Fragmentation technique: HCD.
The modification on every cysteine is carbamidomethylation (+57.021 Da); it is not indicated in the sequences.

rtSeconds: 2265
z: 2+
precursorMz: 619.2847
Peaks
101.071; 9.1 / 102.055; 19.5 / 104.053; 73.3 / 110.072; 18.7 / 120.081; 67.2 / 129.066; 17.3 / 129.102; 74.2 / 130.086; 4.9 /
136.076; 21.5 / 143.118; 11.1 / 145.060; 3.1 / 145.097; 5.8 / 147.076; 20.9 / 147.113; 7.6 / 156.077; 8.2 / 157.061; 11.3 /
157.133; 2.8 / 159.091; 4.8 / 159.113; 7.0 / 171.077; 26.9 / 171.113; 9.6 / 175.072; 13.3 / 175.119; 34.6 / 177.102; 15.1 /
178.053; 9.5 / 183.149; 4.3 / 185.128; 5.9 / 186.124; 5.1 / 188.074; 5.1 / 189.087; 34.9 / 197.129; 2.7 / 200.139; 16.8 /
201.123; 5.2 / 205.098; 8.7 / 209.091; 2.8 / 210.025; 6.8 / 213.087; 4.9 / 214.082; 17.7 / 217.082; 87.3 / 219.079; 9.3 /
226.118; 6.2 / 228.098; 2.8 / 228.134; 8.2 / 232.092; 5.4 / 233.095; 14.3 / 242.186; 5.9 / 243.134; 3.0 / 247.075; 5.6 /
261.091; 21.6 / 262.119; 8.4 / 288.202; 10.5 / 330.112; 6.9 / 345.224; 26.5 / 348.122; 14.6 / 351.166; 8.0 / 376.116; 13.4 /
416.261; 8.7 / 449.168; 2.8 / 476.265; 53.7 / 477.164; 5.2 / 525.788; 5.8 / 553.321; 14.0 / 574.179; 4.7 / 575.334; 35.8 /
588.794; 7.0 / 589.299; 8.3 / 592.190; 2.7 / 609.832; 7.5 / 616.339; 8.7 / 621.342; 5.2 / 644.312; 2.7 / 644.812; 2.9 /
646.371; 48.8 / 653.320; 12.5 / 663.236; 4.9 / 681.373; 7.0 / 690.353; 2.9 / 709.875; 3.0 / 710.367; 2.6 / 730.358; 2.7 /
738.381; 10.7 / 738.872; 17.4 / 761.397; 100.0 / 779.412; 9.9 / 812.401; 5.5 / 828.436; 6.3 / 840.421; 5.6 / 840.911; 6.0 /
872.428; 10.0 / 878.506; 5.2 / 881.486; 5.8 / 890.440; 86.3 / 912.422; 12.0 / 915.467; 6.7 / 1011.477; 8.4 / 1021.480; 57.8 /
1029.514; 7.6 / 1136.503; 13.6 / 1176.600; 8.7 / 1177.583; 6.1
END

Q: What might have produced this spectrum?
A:
* TDMEDAVMGLR | 99%

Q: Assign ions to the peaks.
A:
761.397	y7
217.082	b2
890.440	y8
104.053	imm M
1021.480	y9
476.265	y4
646.371	y6
575.334	y5
189.087	a2
175.119	y1
345.224	y3
261.091	int ME
102.055	imm E
348.122	b3
233.095	int ME-28
1136.503	y10
376.116	int DME
143.118	int AV-28
288.202	y2
872.428	y8-18
171.113	int AV
219.079	int DM-28
330.112	b3-18
247.075	int DM
477.164	b4
574.179	b5-18
449.168	a4
592.190	b5

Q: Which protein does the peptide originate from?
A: von Willebrand factor (VWF, P04275), residues 2454 to 2464.

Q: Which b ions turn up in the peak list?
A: b2, b3, b4 and b5.

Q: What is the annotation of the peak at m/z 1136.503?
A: m/z 1136.503, ion y10, the last 10 residues (DMEDAVMGLR), charge 1+.

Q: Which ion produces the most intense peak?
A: m/z 761.397 is due to y7, that is, the last 7 residues (DAVMGLR), charge 1+.